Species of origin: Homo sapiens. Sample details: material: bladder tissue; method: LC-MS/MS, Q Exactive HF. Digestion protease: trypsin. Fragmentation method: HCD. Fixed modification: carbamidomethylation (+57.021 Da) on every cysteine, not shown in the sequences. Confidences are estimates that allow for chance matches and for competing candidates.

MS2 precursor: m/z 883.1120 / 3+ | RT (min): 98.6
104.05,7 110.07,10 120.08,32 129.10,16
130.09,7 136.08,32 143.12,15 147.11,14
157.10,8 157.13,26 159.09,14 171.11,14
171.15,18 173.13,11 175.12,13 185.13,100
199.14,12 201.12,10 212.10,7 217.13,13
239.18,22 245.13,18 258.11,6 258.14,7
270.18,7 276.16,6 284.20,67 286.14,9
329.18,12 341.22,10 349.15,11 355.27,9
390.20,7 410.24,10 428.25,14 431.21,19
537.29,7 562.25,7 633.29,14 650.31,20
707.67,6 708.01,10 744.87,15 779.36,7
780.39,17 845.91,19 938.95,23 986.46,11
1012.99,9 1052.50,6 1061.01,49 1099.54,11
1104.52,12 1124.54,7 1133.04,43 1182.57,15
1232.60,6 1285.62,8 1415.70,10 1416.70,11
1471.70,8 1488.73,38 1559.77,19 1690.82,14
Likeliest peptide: LAVVGSPFWMAPEVLRDEPYNEK
Estimated probability: 99%
PTMs: none; Formula: C122H183N29O35S; Calculated monoisotopic mass: 2646.3152 Da; Intensity explained: 76%; Bonds covered: 14 of 22; Protein: Dual specificity testis-specific protein kinase 2 (TESK2, Q96S53); Position in protein: 214-236; Organism: Homo sapiens; Neutral mass: 2646.314 Da
Identified fragments:
104.05,7(imm M) 110.07,10(?) 120.08,32(imm F) 129.10,16(y1-H2O)
130.09,7(y1-NH3) 136.08,32(imm Y) 143.12,15(internal AV-CO) 147.11,14(y1)
157.10,8(internal VG) 157.13,26(a2) 159.09,14(imm W) 171.11,14(internal AV)
171.15,18(internal VV-CO) 173.13,11(?) 175.12,13(?) 185.13,100(b2)
199.14,12(internal VV) 201.12,10(?) 212.10,7(?) 217.13,13(internal PF-CO)
239.18,22(?) 245.13,18(internal PF) 258.11,6(?) 258.14,7(y2-H2O)
270.18,7(internal AVV) 276.16,6(y2) 284.20,67(b3) 286.14,9(?)
329.18,12(?) 341.22,10(?) 349.15,11(?) 355.27,9(?)
390.20,7(y3) 410.24,10(?) 428.25,14(?) 431.21,19(internal PFW)
537.29,7(?) 562.25,7(internal PFWM) 633.29,14(y5-NH3) 650.31,20(y5)
707.67,6(?) 708.01,10(?) 744.87,15(y12++) 779.36,7(y6)
780.39,17(y13++) 845.91,19(y14++) 938.95,23(y15++) 986.46,11(?)
1012.99,9(?) 1052.50,6(y17-NH3++) 1061.01,49(y17++) 1099.54,11(?)
1104.52,12(y18++) 1124.54,7(?) 1133.04,43(y19++) 1182.57,15(y20++)
1232.60,6(?) 1285.62,8(?) 1415.70,10(?) 1416.70,11(?)
1471.70,8(y12-NH3) 1488.73,38(y12) 1559.77,19(y13) 1690.82,14(y14)